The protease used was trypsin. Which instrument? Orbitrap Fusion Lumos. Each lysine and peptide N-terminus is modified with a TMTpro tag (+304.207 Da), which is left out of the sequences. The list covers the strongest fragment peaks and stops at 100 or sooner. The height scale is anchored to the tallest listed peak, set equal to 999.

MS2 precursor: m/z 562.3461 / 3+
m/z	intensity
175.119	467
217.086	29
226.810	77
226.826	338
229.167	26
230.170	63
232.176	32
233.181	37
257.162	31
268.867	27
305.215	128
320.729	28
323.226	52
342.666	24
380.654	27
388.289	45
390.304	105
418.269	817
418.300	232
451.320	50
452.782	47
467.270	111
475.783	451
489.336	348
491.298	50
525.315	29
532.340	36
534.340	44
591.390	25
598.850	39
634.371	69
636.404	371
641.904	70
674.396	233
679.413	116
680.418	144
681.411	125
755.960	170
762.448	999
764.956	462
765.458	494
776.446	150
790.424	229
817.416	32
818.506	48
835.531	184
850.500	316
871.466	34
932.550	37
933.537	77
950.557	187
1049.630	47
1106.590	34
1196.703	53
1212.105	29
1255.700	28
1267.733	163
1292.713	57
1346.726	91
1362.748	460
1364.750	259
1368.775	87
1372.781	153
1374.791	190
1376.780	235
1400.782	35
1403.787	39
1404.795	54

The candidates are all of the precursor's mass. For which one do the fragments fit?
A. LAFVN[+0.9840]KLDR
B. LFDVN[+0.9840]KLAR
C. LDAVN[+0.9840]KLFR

A, namely LAFVN[+0.9840]KLDR.

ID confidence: 99%
Annotated peaks: {"y1": 175.119, "y4": 835.531, "y4²⁺": 418.269, "y5": 950.557, "y5²⁺": 475.783, "y6": 1049.630, "y6²⁺": 525.315, "y7": 1196.703, "y7²⁺": 598.850, "y8": 1267.733, "y8²⁺": 634.371, "b1": 418.300, "b2": 489.336, "b3": 636.404, "b5": 850.500, "b6²⁺": 641.904, "b8²⁺": 755.960, "y4-NH3": 818.506, "y5-H2O": 932.550, "y5-NH3": 933.537, "y5-NH3²⁺": 467.270, "a1": 390.304, "internal-N[+0.9840]KLD": 776.446, "whole tag": 305.215}